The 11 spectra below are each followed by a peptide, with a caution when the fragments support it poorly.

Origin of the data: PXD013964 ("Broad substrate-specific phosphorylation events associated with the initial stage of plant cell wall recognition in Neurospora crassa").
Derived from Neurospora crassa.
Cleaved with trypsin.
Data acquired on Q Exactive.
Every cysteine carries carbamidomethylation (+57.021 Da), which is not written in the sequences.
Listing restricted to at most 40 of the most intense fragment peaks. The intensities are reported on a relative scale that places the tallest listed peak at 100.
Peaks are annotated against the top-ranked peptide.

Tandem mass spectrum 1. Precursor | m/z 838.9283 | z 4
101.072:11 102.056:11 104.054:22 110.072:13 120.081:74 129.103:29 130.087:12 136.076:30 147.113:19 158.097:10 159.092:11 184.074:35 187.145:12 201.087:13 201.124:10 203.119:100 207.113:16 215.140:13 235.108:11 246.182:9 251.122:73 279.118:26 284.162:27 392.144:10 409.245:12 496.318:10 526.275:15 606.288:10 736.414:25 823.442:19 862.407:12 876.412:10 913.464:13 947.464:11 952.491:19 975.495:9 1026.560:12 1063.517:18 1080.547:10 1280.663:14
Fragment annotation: {"y1 +K": 147.113, "y4 +HNQ": 526.275, "y6 +PL": 736.414, "y7 +S": 823.442, "y8 +E": 952.491, "y9 +Q": 1080.547, "y11 +SI": 1280.663, "b2 +FM": 279.118, "y1-H2O": 129.103, "y1-NH3": 130.087, "y9-NH3": 1063.517, "a2": 251.122, "int. TI-CO": 187.145, "int. LS": 201.124, "int. TI": 215.140, "immonium Q": 101.072, "immonium E": 102.056, "immonium M": 104.054, "immonium H": 110.072, "immonium F": 120.081}
Suggested sequence: FMSTIMSSGTLSDKVSALTLSIQESPLHNQK selected as M+2 90%
Chemical formula: C144H240N38O49S2
Cleavages seen: 8 of 30
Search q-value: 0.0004
Protein's organism: Neurospora crassa
Measured neutral mass: 3351.684 Da (M+2 peak)
Order not shown by the fragments: F1-M2, S3-L20, S21-I22, P26-L27, H28-Q30

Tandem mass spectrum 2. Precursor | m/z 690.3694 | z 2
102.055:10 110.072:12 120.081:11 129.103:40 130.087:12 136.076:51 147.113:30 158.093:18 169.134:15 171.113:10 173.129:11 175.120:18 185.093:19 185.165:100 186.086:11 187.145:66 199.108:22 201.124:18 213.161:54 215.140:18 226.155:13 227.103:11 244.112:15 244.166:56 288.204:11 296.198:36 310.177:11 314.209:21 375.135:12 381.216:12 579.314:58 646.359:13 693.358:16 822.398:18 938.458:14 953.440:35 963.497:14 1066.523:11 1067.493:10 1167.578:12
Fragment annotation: {"y1 +K": 147.113, "y2 +Y": 310.177, "y3 +A": 381.216, "y5 +PT": 579.314, "y6 +N": 693.358, "y7 +Q[+0.9840]": 822.398, "y8 +M": 953.440, "y9 +I": 1066.523, "y10 +T": 1167.578, "b2 +IV": 213.161, "b3 +T": 314.209, "y1-H2O": 129.103, "y1-NH3": 130.087, "b3-H2O": 296.198, "a2": 185.165, "int. PT-CO": 171.113, "int. VT-CO": 173.129, "int. TI-CO": 187.145, "int. PT": 199.108, "int. VT": 201.124, "int. TI": 215.140, "int. MQ[+0.9840]N": 375.135, "immonium Y": 136.076}
Suggested sequence: IVTIMQ[+0.9840]NPTAYK 98%
Chemical formula: C62H102N14O19S
Cleavages seen: 9 of 11
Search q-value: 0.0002
Protein's organism: Neurospora crassa
Measured neutral mass: 1378.724 Da
Order not shown by the fragments: I1-V2, P8-T9

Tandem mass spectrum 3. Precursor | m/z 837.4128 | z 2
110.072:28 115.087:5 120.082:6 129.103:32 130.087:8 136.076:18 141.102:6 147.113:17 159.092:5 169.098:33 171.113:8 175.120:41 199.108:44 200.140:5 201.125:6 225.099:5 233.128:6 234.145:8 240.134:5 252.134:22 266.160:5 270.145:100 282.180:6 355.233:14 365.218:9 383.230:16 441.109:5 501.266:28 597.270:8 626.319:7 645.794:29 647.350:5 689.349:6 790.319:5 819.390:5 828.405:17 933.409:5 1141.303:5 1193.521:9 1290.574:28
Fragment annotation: {"y1 +K": 147.113, "y5": 501.266, "y7 +ST": 689.349, "y9 +ED": 933.409, "y11 +PY": 1193.521, "y11(2+)": 597.270, "y12 +P": 1290.574, "y12(2+)": 645.794, "b2 +TP": 199.108, "b3 +A": 270.145, "b4 +L": 383.230, "y1-H2O": 129.103, "y1-NH3": 130.087, "b3-H2O": 252.134, "b4-H2O": 365.218, "a2": 171.113, "a4": 355.233, "parent-NH3(2+)": 828.405, "int. PA-CO": 141.102, "int. PA": 169.098, "int. PAL": 282.180, "immonium Y": 136.076}
Suggested sequence: TPALPPYEDSTPAGEK selected as M+1 99%
Chemical formula: C74H113N17O27
Cleavages seen: 8 of 15
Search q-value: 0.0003
Protein's organism: Neurospora crassa
Measured neutral mass: 1672.811 Da (M+1 peak)
Order not shown by the fragments: T1-P2, P6-Y7, E8-D9, S10-T11, P12-E15

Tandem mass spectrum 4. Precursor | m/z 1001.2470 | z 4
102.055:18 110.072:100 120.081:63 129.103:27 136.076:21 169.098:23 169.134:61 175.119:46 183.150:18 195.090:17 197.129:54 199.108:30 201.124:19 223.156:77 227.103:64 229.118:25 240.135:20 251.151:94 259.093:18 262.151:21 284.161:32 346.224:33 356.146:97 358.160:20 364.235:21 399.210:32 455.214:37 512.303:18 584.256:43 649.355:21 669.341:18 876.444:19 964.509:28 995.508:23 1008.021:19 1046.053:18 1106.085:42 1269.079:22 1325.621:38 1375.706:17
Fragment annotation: {"y1 +R": 175.119, "y2 +S": 262.151, "y3 +H": 399.210, "y5 +HL": 649.355, "y11": 1375.706, "y16(2+)": 964.509, "y17(2+) +S": 1008.021, "y19(2+) +PV": 1106.085, "b10-H3PO4": 995.508, "int. PVS": 284.161, "int. PEE": 356.146, "int. EEV": 358.160, "int. VPEE": 455.214, "int. PEEVE": 584.256, "immonium E": 102.055, "immonium H": 110.072}
Suggested sequence: SAS[+79.9663]PTIEEVVPEEVELPVSPVEQVDIEQLQHLHSR selected as M+2 60%; or SASPT[+79.9663]IEEVVPEEVELPVSPVEQVDIEQLQHLHSR selected as M+2 15%; or S[+79.9663]ASPTIEEVVPEEVELPVSPVEQVDIEQLQHLHSR selected as M+2 15%
The site of the modification is ambiguous.
Protein's organism: Neurospora crassa
Measured neutral mass: 4000.959 Da (M+2 peak)

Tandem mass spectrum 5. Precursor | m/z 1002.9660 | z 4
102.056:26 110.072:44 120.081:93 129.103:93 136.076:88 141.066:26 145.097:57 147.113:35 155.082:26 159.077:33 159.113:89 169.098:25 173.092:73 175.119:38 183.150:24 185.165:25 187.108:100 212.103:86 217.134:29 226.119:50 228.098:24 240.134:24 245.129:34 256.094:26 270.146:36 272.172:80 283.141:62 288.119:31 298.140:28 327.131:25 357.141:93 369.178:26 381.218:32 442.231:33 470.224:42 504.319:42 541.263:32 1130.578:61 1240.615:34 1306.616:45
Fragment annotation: {"y1 +K": 147.113, "y3 +SF": 381.218, "y11": 1306.616, "y20(2+)": 1130.578, "y22(2+) +GY": 1240.615, "b2 +TA": 173.092, "b3 +D": 288.119, "y1-H2O": 129.103, "b2-H2O": 155.082, "b4-H3PO4": 357.141, "b5-H3PO4": 470.224, "b6-H3PO4": 541.263, "a2": 145.097, "int. AS-H2O": 141.066, "int. AS": 159.077, "int. PN": 212.103, "int. QEAL": 442.231, "immonium E": 102.056, "immonium H": 110.072, "immonium F": 120.081, "immonium Y": 136.076}
Suggested sequence: TADS[+79.9663]IADASAASGTEVGYPNGHLGHLKPEEQEALESFK selected as M+2 35%; or TADSIADAS[+79.9663]AASGTEVGYPNGHLGHLKPEEQEALESFK selected as M+2 25%; or TADSIADASAAS[+79.9663]GTEVGYPNGHLGHLKPEEQEALESFK selected as M+2 15%; or TADSIADASAASGT[+79.9663]EVGYPNGHLGHLKPEEQEALESFK selected as M+2 5%
The site of the modification is ambiguous.
Protein's organism: Neurospora crassa
Measured neutral mass: 4007.835 Da (M+2 peak)

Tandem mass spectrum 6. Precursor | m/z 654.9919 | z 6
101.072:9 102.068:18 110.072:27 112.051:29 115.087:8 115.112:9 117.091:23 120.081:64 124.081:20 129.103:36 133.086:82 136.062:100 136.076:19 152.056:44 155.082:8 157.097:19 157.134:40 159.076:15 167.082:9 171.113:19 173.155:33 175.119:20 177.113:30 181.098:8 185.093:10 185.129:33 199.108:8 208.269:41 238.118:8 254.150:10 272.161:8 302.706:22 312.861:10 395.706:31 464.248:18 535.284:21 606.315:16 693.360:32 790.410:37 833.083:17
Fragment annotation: {"y1 +R": 175.119, "y4 +STT": 464.248, "y5 +A": 535.284, "y6 +A": 606.315, "y7 +S": 693.360, "y8 +P": 790.410, "y8(2+)": 395.706, "b2 +IA": 185.129, "b3 +S": 272.161, "b3-H2O": 254.150, "a2": 157.134, "immonium Q": 101.072, "immonium H": 110.072}
Suggested sequence: IASAPPVQQHQPPHPHSKPTHSPGPSAS[+79.9663]PTPSAASTTR selected as M+1 20%; or IASAPPVQQHQPPHPHSKPTHS[+79.9663]PGPSASPTPSAASTTR selected as M+1 15%; or IASAPPVQQHQPPHPHS[+79.9663]KPTHSPGPSASPTPSAASTTR selected as M+1 5%
The site of the modification is ambiguous.
Measured neutral mass: 3923.908 Da (M+1 peak)

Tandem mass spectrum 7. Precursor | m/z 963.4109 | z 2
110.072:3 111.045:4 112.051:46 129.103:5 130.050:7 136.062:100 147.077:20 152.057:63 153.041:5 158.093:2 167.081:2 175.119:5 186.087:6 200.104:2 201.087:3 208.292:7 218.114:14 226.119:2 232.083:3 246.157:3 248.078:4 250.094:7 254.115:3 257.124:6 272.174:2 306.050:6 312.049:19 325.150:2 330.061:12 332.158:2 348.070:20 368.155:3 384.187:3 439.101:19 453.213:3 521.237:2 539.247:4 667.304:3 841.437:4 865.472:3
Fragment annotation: none made
Suggested sequence: unassigned
Measured neutral mass: 1924.807 Da

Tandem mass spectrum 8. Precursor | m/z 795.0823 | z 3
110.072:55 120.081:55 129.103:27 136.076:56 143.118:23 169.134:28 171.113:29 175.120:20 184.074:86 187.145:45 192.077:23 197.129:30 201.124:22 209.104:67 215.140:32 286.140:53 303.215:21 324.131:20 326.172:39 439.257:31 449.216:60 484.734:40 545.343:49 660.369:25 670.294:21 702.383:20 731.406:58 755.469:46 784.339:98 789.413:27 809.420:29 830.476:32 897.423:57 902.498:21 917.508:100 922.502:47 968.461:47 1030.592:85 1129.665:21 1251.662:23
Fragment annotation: {"y2 +RK": 303.215, "y4 +LE": 545.343, "y5 +D": 660.369, "y6 +A": 731.406, "y7 +V": 830.476, "y8 +S": 917.508, "y9 +L": 1030.592, "y10 +V": 1129.665, "b2 +AH": 209.104, "b3 +D": 324.131, "b6 +QFA": 670.294, "b7 +N": 784.339, "b8 +I": 897.423, "b8(2+)": 449.216, "b9 +A": 968.461, "b9(2+)": 484.734, "y1-H2O": 129.103, "int. AV-CO": 143.118, "int. AV": 171.113, "int. LS": 201.124, "int. AVD": 286.140, "immonium H": 110.072, "immonium F": 120.081}
Suggested sequence: AHDQFANIAVDAVLSVADLERK selected as M+1 99%
Chemical formula: C104H168N30O34
Cleavages seen: 14 of 21
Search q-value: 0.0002
Protein's organism: Neurospora crassa
Measured neutral mass: 2382.225 Da (M+1 peak)
Order not shown by the fragments: A1-H2, Q4-A6, V10-A12, L19-E20, R21-K22

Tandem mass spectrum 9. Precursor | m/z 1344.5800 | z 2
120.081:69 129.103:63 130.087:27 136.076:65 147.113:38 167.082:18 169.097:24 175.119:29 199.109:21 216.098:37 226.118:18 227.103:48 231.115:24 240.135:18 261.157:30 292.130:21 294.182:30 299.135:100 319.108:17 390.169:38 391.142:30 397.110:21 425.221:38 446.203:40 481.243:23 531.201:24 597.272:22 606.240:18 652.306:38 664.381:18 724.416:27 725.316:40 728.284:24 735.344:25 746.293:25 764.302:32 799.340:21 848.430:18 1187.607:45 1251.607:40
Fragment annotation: {"y1 +K": 147.113, "y2 +F": 294.182, "y3 +M": 425.221, "y5 +GD": 597.272, "b3 +AGY": 292.130, "y1-H2O": 129.103, "y1-NH3": 130.087, "immonium F": 120.081, "immonium Y": 136.076}
Suggested sequence: AGYFGSNDVDARS[+79.9663]EAGTAIGAGDMFK selected as M+1 25%; or AGYFGS[+79.9663]NDVDARSEAGTAIGAGDMFK selected as M+1 20%; or AGYFGSNDVDARSEAGT[+79.9663]AIGAGDMFK selected as M+1 15%
The site of the modification is ambiguous.
Measured neutral mass: 2687.145 Da (M+1 peak)

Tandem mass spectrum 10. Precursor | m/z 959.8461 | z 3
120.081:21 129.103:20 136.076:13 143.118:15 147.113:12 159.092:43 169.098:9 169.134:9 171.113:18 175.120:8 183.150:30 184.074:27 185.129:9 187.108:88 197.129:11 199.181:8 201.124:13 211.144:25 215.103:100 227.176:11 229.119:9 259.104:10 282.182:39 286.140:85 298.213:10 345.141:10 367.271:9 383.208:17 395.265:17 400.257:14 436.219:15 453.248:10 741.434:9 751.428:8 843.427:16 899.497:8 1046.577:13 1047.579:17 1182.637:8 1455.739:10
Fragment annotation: {"y1 +K": 147.113, "y6": 751.428, "y10": 1182.637, "y13 +GTD": 1455.739, "b2 +DV": 215.103, "b3 +A": 286.140, "y1-H2O": 129.103, "b11-NH3": 1046.577, "a2": 187.108, "int. VA-CO": 143.118, "int. VA": 171.113, "int. PI-CO": 183.150, "int. IA": 185.129, "int. IL-CO": 199.181, "int. VE-CO": 201.124, "int. PI": 211.144, "int. IL": 227.176, "int. VE": 229.119, "int. PIA": 282.182, "int. IAI": 298.213, "int. PIAI": 395.265, "immonium F": 120.081, "b11-NH3 13C": 1047.579}
Suggested sequence: DVAVGNPIAILVEEGTDVNAFKDFTLK selected as M+2 55%
Measured neutral mass: 2876.516 Da (M+2 peak)

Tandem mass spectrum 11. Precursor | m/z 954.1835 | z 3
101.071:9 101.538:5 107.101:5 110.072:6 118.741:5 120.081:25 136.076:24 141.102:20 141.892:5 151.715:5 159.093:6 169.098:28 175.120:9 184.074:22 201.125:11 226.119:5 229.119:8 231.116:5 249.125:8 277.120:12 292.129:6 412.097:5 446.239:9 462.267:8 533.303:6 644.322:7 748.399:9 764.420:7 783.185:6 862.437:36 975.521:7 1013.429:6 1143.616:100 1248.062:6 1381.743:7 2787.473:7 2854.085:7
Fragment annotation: {"y1 +R": 175.120, "y4 +LSS": 462.267, "y5 +A": 533.303, "y7 +SQ": 748.399, "y8 +N": 862.437, "y9 +L": 975.521, "y11 +PA": 1143.616, "b2 +EF": 277.120, "a2": 249.125, "int. PA-CO": 141.102, "int. PA": 169.098, "int. LS": 201.125, "int. DI": 229.119, "immonium Q": 101.071, "immonium H": 110.072, "immonium F": 120.081, "immonium Y": 136.076}
Suggested sequence: EFYSTLITHILADIVPALNSQALSSR selected as M+1 90%
Chemical formula: C129H207N33O40
Cleavages seen: 8 of 25
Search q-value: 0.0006
Protein's organism: Neurospora crassa
Measured neutral mass: 2859.529 Da (M+1 peak)
Order not shown by the fragments: E1-F2, Y3-V15, P16-A17, S20-Q21, L23-S25